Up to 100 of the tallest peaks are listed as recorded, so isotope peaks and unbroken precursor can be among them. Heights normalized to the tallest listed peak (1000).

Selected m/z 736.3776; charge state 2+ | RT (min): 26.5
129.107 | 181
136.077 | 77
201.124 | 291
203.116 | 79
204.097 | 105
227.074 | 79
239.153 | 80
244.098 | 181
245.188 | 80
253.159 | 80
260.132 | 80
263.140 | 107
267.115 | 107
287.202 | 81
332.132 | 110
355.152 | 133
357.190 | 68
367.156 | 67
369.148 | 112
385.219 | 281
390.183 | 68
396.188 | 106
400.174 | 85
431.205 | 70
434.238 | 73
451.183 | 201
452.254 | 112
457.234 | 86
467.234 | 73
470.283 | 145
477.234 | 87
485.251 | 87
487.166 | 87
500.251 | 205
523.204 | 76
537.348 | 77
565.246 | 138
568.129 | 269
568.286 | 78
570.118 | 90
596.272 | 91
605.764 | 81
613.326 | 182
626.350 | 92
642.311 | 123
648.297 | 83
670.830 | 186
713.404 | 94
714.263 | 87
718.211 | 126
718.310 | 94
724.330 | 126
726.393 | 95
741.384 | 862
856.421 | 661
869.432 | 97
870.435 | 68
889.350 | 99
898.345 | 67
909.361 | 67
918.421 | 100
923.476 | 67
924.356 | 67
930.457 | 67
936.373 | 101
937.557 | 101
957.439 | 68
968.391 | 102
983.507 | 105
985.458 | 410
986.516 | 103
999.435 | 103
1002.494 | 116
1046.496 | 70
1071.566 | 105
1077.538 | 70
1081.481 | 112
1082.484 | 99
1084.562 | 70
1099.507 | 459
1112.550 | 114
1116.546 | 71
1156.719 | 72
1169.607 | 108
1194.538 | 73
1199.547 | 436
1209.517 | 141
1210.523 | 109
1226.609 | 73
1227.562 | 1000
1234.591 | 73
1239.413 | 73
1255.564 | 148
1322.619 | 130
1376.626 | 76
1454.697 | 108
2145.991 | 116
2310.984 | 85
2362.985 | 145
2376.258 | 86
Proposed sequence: DIRDIQDENQLL (0.99)
Formula: C61H102N18O24 | Calculated mass: 1470.7314 Da | Error: +6.3 ppm | Bond coverage: 9 of 11 | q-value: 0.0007 | Protein: Syntaxin-11 (STX11, O75558) | Protein's organism: Homo sapiens | Measured neutral mass: 1470.741 Da
Peaks accounted for: y2 = 245.188, b3 = 385.219, b4 = 500.251, b5 = 613.326, b6 = 741.384, b7 = 856.421, b8 = 985.458, b9 = 1099.507, b10 = 1227.562, b11^2+ = 670.830, y10-17 = 1226.609, b9-18 = 1081.481, b10-17^2+ = 605.764, b11-18 = 1322.619, a2 = 201.124, a6 = 713.404, b9-18 isotope = 1082.484

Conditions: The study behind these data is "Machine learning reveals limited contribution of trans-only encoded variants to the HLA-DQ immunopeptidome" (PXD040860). The specimen is from Homo sapiens. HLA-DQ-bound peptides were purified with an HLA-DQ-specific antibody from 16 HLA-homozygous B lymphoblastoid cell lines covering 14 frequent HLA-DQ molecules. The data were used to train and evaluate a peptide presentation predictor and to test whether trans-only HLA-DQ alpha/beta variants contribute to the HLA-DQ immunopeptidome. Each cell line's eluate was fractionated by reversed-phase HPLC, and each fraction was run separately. Sample conditions: run type: fraction series; strain: IHW09063; material: HLA-homozygous B lymphoblastoid cells; medium: RPMI with 15% fetal bovine serum and sodium pyruvate; extract: HLA-DQ-bound peptides (SPVL3 antibody affinity eluate); fraction: RP-HPLC fraction 21. These are peptides measured without any protease digest. Mass spectrometer used: TripleTOF 5600.